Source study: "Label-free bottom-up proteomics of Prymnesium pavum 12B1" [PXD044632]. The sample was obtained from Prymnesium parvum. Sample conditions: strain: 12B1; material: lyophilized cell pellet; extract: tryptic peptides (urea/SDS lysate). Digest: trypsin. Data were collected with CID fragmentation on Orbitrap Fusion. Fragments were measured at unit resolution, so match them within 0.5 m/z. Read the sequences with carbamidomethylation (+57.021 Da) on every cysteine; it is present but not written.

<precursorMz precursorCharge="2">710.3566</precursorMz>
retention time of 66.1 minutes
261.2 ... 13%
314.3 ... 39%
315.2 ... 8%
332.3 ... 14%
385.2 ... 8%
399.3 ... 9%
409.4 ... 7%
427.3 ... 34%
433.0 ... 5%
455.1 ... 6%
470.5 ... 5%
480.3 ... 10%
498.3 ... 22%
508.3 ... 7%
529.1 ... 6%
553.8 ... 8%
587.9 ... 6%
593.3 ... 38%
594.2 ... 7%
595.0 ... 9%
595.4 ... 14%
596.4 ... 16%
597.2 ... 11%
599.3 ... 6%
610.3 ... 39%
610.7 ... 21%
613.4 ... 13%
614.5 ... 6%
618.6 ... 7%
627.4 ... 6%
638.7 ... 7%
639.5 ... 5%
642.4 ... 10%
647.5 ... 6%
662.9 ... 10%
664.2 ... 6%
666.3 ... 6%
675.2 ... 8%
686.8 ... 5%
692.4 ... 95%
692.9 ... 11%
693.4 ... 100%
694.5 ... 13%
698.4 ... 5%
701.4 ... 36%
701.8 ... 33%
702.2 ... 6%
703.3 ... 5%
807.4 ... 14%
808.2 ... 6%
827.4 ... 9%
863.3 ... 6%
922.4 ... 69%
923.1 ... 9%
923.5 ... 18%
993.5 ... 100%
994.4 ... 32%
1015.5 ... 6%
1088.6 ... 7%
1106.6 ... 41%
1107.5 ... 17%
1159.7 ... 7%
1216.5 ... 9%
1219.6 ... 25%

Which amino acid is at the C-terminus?
K, lysine.

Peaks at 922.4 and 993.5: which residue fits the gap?
For a gap of 71.1, the match is alanine (A), with residue mass 71.0.

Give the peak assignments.
y3 = 261.2; b3 = 314.3; y4 = 332.3; a4 = 399.3; b4-H2O = 409.4; b4 = 427.3; a5 = 470.5; b5-H2O = 480.3; b5 = 498.3; y11++ = 553.8; y6 = 593.3; y6 iso1 = 594.2; b6-H2O = 595.4; b6-NH3 = 596.4; y12++ = 610.3; b6 = 613.4; b6 iso1 = 614.5; precursor-H2O++ = 701.4; y8 = 807.4; y8 iso1 = 808.2; b8 = 827.4; y9 = 922.4; y10 = 993.5; y10 iso1 = 994.4; y11 = 1106.6; y11 iso1 = 1107.5; b11 = 1159.7; b12 = 1216.5; y12 = 1219.6

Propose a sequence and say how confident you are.
TVLIADVDCTAGGK - firm